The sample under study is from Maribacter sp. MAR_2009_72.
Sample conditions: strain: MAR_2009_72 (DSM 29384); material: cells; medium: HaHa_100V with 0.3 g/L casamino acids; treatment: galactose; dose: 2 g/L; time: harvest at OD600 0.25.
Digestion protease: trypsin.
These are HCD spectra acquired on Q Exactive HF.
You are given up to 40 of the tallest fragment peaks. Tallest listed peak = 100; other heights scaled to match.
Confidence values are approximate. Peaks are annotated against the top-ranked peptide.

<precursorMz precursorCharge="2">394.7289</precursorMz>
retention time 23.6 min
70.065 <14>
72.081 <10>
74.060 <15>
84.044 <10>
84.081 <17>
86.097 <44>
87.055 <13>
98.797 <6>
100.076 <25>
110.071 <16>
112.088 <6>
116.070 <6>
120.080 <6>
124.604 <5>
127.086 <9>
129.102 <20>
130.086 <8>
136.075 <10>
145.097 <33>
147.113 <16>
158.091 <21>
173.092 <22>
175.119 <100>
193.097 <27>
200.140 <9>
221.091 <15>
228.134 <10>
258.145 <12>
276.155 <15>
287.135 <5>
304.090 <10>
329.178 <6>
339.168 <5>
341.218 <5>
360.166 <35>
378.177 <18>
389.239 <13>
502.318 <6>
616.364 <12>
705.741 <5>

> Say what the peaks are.
y(1) 147.113
y(2) 276.155
y(3) 389.239
y(4) 502.318
y(5) 616.364
b(2) 173.092
b(3) 287.135
y(1)-18 129.102
y(1)-17 130.086
y(2)-18 258.145
a(2) 145.097
int. TNL 329.178
int. NLL 341.218
immonium T 74.060
immonium E-18 84.044
immonium K-17 84.081
immonium L/I 86.097
immonium N 87.055

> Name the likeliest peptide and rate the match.
ATNLLEK
Confidence: 99%

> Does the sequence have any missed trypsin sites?
No missed cleavages.

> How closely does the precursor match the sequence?
Taking 394.7293 as the calculated m/z, the error equals -0.9 ppm.

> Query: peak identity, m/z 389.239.
It is y(3) at m/z 389.239: the last 3 residues (LEK), charge 1+.

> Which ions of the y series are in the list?
y1, y2, y3, y4 and y5.